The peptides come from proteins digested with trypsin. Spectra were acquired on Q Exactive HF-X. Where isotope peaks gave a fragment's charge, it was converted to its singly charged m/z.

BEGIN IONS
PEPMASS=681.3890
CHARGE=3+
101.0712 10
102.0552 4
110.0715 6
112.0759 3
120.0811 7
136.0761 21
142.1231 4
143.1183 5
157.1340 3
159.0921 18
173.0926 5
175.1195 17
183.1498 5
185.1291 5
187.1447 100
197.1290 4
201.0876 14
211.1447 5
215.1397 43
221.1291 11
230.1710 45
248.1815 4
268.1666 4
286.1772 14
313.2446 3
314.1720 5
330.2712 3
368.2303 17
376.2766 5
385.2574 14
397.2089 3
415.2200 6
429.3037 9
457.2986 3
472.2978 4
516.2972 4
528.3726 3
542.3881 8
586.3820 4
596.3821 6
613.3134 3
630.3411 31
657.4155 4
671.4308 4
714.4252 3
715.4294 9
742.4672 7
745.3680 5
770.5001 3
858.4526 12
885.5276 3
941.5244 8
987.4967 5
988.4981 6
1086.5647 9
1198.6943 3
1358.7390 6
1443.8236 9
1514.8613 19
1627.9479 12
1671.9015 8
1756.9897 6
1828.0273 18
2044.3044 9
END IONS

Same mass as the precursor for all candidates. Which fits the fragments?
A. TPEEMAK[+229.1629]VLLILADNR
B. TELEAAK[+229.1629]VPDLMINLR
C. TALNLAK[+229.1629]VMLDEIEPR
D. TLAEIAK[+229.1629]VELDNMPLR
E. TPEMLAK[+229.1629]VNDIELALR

Option D: TLAEIAK[+229.1629]VELDNMPLR. Matched fragment ions of the b and y series: 1 for A, 2 for B, 4 for C, 16 for D and 1 for E.

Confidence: 0.99
Peak identities: 187.1447 -> a2; 230.1710 -> tag ion; 215.1397 -> b2; 630.3411 -> y5; 1514.8613 -> y11; 1828.0273 -> y14; 368.2303 -> y3-NH3; 175.1195 -> y1; 201.0876 -> internal-AE; 286.1772 -> b3; 385.2574 -> y3; 1627.9479 -> y12; 858.4526 -> y7; 1086.5647 -> y9; 429.3037 -> internal-AK[+229.1629]; 1443.8236 -> y10; 542.3881 -> internal-IAK[+229.1629]; 1756.9897 -> y13; 415.2200 -> b4; 745.3680 -> y6; 314.1720 -> internal-LAE; 173.0926 -> internal-AE-CO; 183.1498 -> internal-PL-CO; 987.4967 -> y8; 185.1291 -> internal-LA; 211.1447 -> internal-PL; 102.0552 -> imm E; 657.4155 -> internal-AK[+229.1629]VE; 197.1290 -> b2-H2O; 516.2972 -> y4; 586.3820 -> internal-K[+229.1629]VE; 671.4308 -> internal-EIAK[+229.1629]; 268.1666 -> b3-H2O; 528.3726 -> internal-AK[+229.1629]V; 157.1340 -> internal-LA-CO; 397.2089 -> b4-H2O; 613.3134 -> y5-NH3